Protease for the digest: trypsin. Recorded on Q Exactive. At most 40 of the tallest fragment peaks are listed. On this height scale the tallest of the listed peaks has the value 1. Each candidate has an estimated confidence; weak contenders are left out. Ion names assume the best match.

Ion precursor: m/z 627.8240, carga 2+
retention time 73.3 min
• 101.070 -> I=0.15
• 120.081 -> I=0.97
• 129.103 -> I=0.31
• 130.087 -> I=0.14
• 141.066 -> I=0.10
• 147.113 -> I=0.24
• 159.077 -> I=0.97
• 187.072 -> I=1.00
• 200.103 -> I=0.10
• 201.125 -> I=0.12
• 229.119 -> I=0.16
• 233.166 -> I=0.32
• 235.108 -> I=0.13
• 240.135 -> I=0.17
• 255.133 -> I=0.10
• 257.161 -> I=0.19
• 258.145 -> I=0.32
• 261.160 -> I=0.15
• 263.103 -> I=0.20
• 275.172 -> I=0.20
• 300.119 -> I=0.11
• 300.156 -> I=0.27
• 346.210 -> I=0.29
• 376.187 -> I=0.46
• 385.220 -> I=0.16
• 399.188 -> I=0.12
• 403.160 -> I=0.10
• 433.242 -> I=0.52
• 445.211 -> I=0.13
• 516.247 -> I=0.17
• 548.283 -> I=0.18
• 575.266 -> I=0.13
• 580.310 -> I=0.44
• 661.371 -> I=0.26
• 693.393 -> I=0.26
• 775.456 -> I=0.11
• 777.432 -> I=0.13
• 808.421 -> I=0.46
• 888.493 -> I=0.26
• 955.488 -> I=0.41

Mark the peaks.
y1 +K	147.113
y2 +Q	275.172
y3 +A	346.210
y4 +S	433.242
y5 +F	580.310
y6 +L	693.393
y7 +D	808.421
y8 +F	955.488
b2 +DA	187.072
b3 +L	300.156
y1-H2O	129.103
y1-NH3	130.087
y2-H2O	257.161
y2-NH3	258.145
a2	159.077
internal AQ	200.103
internal DL-CO	201.125
internal DL	229.119
internal LF-CO	233.166
internal FS	235.108
internal LF	261.160
internal FD	263.103
internal LFD	376.187
Q immonium	101.070
F immonium	120.081

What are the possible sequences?
DALFDLFSAQK
Conf.: 0.99
Likely also present: RIDYLLNLVSETVITK (3+), giving b3 385.220, b4 548.283, b5 661.371, y7 777.432, b7 888.493